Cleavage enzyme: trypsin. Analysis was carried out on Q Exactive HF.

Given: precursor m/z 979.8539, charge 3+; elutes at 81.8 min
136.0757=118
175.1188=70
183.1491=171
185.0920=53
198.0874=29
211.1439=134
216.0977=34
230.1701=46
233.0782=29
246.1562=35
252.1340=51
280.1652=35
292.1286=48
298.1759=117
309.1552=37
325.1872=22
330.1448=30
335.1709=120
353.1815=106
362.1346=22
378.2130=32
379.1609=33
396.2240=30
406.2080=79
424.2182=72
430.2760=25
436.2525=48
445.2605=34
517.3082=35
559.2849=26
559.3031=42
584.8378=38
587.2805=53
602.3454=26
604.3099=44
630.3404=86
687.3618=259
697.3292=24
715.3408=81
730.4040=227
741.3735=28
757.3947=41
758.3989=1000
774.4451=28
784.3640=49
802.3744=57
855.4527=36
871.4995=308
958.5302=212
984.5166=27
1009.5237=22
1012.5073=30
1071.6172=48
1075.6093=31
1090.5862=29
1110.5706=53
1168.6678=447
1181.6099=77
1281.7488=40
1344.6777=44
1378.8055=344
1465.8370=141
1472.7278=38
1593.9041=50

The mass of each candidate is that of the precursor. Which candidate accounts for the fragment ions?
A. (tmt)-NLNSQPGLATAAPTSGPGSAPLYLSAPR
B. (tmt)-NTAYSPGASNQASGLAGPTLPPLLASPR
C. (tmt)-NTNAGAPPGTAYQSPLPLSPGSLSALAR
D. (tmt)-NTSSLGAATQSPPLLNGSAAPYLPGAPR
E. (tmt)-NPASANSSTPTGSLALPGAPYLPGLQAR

The answer is C. Count the b and y ions that match: 1 for A, 2 for B, 27 for C, 4 for D and 2 for E.

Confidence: very strong
Fragment assignments: 136.0757 imm(Y) | 175.1188 y1 | 183.1491 PL-CO internal | 185.0920 SP internal | 198.0874 TN-H2O internal | 211.1439 PL internal | 216.0977 TN internal | 230.1701 cleaved tag | 246.1562 y2 | 252.1340 PPG internal | 280.1652 SPL-H2O internal | 292.1286 YQ internal | 298.1759 SPL internal | 353.1815 PPGT internal | 379.1609 YQS internal | 424.2182 PPGTA internal | 430.2760 y4 | 436.2525 y9 2+ | 445.2605 b2 | 517.3082 y5 | 559.3031 b3 | 584.8378 y12 2+ | 587.2805 PPGTAY internal | 602.3454 a4 | 630.3404 b4 | 687.3618 b5 | 730.4040 a6 | 741.3735 b6-NH3 | 758.3989 b6 | 774.4451 y8 | 855.4527 b7 | 871.4995 y9 | 958.5302 y10 | 1009.5237 b9 | 1071.6172 y11 | 1090.5862 y22 2+ | 1110.5706 b10 | 1168.6678 y12 | 1181.6099 b11 | 1281.7488 y13 | 1344.6777 b12 | 1378.8055 y14 | 1465.8370 y15 | 1472.7278 b13 | 1593.9041 y16